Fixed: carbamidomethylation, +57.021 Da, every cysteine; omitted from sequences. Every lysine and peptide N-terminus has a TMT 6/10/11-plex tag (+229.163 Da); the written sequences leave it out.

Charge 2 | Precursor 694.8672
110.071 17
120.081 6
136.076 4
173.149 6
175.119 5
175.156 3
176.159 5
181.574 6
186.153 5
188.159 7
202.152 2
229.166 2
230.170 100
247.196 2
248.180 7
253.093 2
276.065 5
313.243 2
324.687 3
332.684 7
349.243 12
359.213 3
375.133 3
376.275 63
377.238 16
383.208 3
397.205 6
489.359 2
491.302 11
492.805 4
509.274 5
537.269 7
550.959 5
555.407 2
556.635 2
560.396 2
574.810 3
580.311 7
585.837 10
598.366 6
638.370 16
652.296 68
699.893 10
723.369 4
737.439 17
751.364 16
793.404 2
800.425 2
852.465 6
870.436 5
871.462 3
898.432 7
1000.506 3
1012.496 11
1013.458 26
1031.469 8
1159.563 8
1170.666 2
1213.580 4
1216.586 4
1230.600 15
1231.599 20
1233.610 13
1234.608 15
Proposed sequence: FCDVFDK, confident
PTMs: only the fixed ones
Elemental formula: C58[13C]8H99N11[15N]2O17S
Calculated mass: 1387.7212 Da
Matched intensity: 62%
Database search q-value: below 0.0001
Taxon: Mus musculus
Annotation:
110.071 17 = unassigned
120.081 6 = imm. F
136.076 4 = unassigned
173.149 6 = unassigned
175.119 5 = unassigned
175.156 3 = unassigned
176.159 5 = unassigned
181.574 6 = unassigned
186.153 5 = unassigned
188.159 7 = unassigned
202.152 2 = unassigned
229.166 2 = unassigned
230.170 100 = intact tag
247.196 2 = unassigned
248.180 7 = unassigned
253.093 2 = unassigned
276.065 5 = internal CD
313.243 2 = unassigned
324.687 3 = unassigned
332.684 7 = unassigned
349.243 12 = a1
359.213 3 = unassigned
375.133 3 = internal CDV
376.275 63 = y1
377.238 16 = b1
383.208 3 = unassigned
397.205 6 = unassigned
489.359 2 = unassigned
491.302 11 = y2
492.805 4 = unassigned
509.274 5 = a2
537.269 7 = b2
550.959 5 = unassigned
555.407 2 = unassigned
556.635 2 = unassigned
560.396 2 = unassigned
574.810 3 = unassigned
580.311 7 = unassigned
585.837 10 = unassigned
598.366 6 = unassigned
638.370 16 = y3
652.296 68 = b3
699.893 10 = unassigned
723.369 4 = a4
737.439 17 = y4
751.364 16 = b4
793.404 2 = unassigned
800.425 2 = unassigned
852.465 6 = y5
870.436 5 = a5
871.462 3 = unassigned
898.432 7 = b5
1000.506 3 = unassigned
1012.496 11 = y6
1013.458 26 = b6
1031.469 8 = unassigned
1159.563 8 = unassigned
1170.666 2 = unassigned
1213.580 4 = unassigned
1216.586 4 = unassigned
1230.600 15 = unassigned
1231.599 20 = unassigned
1233.610 13 = unassigned
1234.608 15 = unassigned

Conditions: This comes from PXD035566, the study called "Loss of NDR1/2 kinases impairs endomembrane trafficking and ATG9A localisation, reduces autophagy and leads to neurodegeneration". The biological source of the sample is Mus musculus. Sample conditions: strain: C57BL/6J background; material: hippocampus; time: postnatal day 20; extract: total proteome (phospho-enrichment flow-through), high-pH reversed-phase fraction; tmt mix: 5 control and 5 Ndr1/2 double knockout hippocampi; fraction: high-pH fraction 4. The proteins underwent trypsin digestion. Instrument = Orbitrap Eclipse; fragmentation = HCD.